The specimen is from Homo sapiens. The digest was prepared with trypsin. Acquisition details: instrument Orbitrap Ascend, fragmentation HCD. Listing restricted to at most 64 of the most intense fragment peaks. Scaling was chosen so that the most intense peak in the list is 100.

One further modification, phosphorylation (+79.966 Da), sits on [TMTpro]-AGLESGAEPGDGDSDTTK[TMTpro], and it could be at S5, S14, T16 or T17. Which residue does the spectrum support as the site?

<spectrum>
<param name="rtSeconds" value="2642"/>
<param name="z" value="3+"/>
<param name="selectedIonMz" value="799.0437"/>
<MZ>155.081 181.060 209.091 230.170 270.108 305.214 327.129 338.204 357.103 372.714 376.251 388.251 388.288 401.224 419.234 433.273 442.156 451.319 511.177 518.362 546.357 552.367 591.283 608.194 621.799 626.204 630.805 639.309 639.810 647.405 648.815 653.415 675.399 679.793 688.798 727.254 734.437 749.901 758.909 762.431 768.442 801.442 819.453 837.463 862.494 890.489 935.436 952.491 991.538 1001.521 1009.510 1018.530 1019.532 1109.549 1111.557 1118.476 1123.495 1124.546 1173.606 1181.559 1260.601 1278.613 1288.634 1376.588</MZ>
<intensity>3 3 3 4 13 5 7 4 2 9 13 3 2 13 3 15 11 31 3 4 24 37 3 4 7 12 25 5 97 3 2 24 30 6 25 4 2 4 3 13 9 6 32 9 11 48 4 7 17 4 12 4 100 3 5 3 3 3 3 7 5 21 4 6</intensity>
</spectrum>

The peptide is [TMTpro]-AGLESGAEPGDGDS[Phospho]DTTK[TMTpro]; the site is S14. Judged by y3 at 653.415 and y4 at 768.442, the fit is to S14 and not to T16. y2 at 552.367, y3 at 653.415 and y4 at 768.442 can be matched with the modification on S14, but not with it on T17. Agreement with b6 at 819.453, b7 at 890.489 and b8 at 1019.532 is found for S14 but not for S5.

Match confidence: 99%
Peaks accounted for: 451.319 = y1; 552.367 = y2; 653.415 = y3; 768.442 = y4; 935.436 = y5; 1376.588 = y10; 688.798 = y10 2+; 376.251 = b1; 433.273 = b2; 546.357 = b3; 675.399 = b4; 762.431 = b5; 819.453 = b6; 890.489 = b7; 1019.532 = b8; 1173.606 = b10; 1288.634 = b11; 837.463 = y5-H3PO4; 419.234 = y5-H3PO4 2+; 952.491 = y6-H3PO4; 1009.510 = y7-H3PO4; 1124.546 = y8-H3PO4; 1181.559 = y9-H3PO4; 591.283 = y9-H3PO4 2+; 1278.613 = y10-H3PO4; 639.810 = y10-H3PO4 2+; 679.793 = y10-H2O 2+; 801.442 = b6-H2O; 1001.521 = b8-H2O; 518.362 = a3; 647.405 = a4; 734.437 = a5; 862.494 = a7; 991.538 = a8; 155.081 = internal PG; 270.108 = internal PGD; 327.129 = internal PGDG; 442.156 = internal PGDGD; 305.214 = whole tag